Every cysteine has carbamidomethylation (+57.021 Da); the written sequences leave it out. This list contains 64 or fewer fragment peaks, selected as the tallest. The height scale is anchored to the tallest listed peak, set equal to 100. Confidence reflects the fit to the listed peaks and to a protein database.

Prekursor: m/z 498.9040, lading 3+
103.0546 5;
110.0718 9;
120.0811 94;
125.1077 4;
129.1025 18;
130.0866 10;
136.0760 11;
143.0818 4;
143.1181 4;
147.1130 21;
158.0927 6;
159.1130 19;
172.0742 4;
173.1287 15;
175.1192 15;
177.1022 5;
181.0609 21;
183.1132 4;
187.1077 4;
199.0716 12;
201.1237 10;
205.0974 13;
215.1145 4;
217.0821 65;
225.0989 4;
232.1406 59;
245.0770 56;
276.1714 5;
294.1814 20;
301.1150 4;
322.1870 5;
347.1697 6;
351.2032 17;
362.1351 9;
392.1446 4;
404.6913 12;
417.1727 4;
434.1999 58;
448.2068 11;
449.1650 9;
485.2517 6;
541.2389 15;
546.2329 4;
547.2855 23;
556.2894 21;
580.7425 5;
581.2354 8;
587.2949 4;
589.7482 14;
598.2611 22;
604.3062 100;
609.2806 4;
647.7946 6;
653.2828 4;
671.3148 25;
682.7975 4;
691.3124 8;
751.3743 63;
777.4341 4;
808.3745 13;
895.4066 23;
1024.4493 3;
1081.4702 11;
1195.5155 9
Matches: {"LSVNGESHDAYFR": "very high"}
Molecular formula: C65H95N19O22 | Error: +0.2 ppm | Matched intensity: 35% | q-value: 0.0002 | Protein: Putative TonB-dependent outer membrane receptor protein (PBR_1092, D8E003) | Species: Segatella baroniae | Residues whose order the peaks leave open: none
Peak identities:
103.0546 5 (n/a);
110.0718 9 (immonium H);
120.0811 94 (immonium F);
125.1077 4 (n/a);
129.1025 18 (n/a);
130.0866 10 (n/a);
136.0760 11 (immonium Y);
143.0818 4 (n/a);
143.1181 4 (n/a);
147.1130 21 (n/a);
158.0927 6 (y1-NH3+);
159.1130 19 (n/a);
172.0742 4 (n/a);
173.1287 15 (a2+);
175.1192 15 (y1+);
177.1022 5 (n/a);
181.0609 21 (n/a);
183.1132 4 (b2-H2O+);
187.1077 4 (n/a);
199.0716 12 (n/a);
201.1237 10 (b2+);
205.0974 13 (n/a);
215.1145 4 (n/a);
217.0821 65 (n/a);
225.0989 4 (n/a);
232.1406 59 (n/a);
245.0770 56 (n/a);
276.1714 5 (n/a);
294.1814 20 (n/a);
301.1150 4 (NGE internal);
322.1870 5 (y2+);
347.1697 6 (n/a);
351.2032 17 (n/a);
362.1351 9 (n/a);
392.1446 4 (n/a);
404.6913 12 (y6++);
417.1727 4 (n/a);
434.1999 58 (n/a);
448.2068 11 (y7++);
449.1650 9 (n/a);
485.2517 6 (y3+);
541.2389 15 (y9++);
546.2329 4 (n/a);
547.2855 23 (n/a);
556.2894 21 (y4+);
580.7425 5 (n/a);
581.2354 8 (n/a);
587.2949 4 (n/a);
589.7482 14 (y10-NH3++);
598.2611 22 (y10++);
604.3062 100 (n/a);
609.2806 4 (n/a);
647.7946 6 (y11++);
653.2828 4 (n/a);
671.3148 25 (y5+);
682.7975 4 (y12-NH3++);
691.3124 8 (y12++);
751.3743 63 (n/a);
777.4341 4 (n/a);
808.3745 13 (y6+);
895.4066 23 (y7+);
1024.4493 3 (y8+);
1081.4702 11 (y9+);
1195.5155 9 (y10+)
Probable co-eluting peptide: DEFGISDGR [z=2] - 232.14 -> y2+ | 245.08 -> b2+ | 347.17 -> y3+ | 392.14 -> b3+ | 434.20 -> y4+ | 449.17 -> b4+ | 547.29 -> y5+ | 604.31 -> y6+ | 751.37 -> y7+

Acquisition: Sample: Segatella baroniae B14. Experimental condition: strain: B14; material: cells; medium: M2-B. The proteins underwent trypsin digestion. Run on Q Exactive HF, fragmented with HCD.